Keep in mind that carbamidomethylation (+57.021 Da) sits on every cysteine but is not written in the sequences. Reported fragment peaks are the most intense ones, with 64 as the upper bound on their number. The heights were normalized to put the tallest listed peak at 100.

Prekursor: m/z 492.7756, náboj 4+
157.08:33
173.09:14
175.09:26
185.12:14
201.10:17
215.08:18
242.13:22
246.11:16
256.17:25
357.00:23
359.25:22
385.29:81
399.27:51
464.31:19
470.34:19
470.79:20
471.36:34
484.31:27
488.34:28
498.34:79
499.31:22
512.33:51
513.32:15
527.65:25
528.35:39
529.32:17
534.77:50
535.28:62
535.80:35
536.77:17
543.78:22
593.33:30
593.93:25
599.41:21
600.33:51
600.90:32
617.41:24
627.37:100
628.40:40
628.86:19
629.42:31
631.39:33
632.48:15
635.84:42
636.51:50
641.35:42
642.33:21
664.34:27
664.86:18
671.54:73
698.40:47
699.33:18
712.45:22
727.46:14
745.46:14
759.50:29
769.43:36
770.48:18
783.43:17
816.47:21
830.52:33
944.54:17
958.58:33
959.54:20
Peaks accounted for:
ion	m/z
b3	385.29
b4	498.34
b5	641.35
y1-18	157.08
y10^2+	593.33
y4	488.34
y12^2+	664.34
y1	175.09
b2	256.17
y5	617.41
b6^2+	357.00
b4 13C	499.31
y3	359.25
b6	712.45
y7	816.47
b5 13C	642.33
y11^2+	628.86
y4-18 or a4	470.34
y8	944.54
b7	783.43
y2	246.11
y6	745.46
Putative IDs:
  RVELE(+14.02)AALQQAKEELAR	0.45
  RVE(+14.02)LEAALQQAKEELAR	0.20
  R(+14.02)VELEAALQQAKEELAR	0.10
  RVELEAALQQAKE(+14.02)ELAR	0.05
Same sequence; the site is what is uncertain.
Precursor neutral mass: 1967.073 Da

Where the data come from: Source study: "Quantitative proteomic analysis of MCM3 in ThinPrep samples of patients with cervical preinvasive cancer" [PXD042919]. This sample is of Homo sapiens origin. Recorded for this sample: material: cervical cytology cells (ThinPrep liquid-based sample); method: Orbitrap Fusion, DDA. Cleaved with trypsin. The fragment scans are low resolution (about ±0.5 m/z).